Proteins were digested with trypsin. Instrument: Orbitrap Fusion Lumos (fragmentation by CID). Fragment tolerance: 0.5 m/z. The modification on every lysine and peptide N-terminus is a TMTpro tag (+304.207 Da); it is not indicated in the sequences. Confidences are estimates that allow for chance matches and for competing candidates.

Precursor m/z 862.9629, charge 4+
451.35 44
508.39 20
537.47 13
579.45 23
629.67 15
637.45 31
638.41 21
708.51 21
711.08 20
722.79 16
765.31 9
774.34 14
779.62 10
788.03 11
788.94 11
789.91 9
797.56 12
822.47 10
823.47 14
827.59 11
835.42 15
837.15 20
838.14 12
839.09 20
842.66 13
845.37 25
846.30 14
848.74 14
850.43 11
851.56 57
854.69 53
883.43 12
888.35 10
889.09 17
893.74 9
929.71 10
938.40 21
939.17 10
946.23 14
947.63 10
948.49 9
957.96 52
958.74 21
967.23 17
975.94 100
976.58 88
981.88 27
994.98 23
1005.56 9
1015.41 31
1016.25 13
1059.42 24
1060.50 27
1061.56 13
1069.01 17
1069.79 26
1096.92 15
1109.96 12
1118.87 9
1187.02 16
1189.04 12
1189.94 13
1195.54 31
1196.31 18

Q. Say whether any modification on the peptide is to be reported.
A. No reportable modification.

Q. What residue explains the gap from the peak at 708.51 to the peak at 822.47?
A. Here the gap is 113.96, a match for asparagine (N) with its residue mass of 114.04.

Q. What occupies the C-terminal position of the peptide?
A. Lysine, i.e. K.

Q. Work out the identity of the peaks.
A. 451.35: y1+ +K, 508.39: y2+ +G, 579.45: y3+ +A, 708.51: y4+ +E, 822.47: y5+ +N, 537.47: y7++ +HN, 711.08: y10++ +YLA, 1195.54: y19++, 947.63: b7+, 788.03: b13++, 1015.41: b17++, 1096.92: b18++ +Y

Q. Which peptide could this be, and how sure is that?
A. ALAENSGINGTEIVNQLYLAHNNEAGK 99%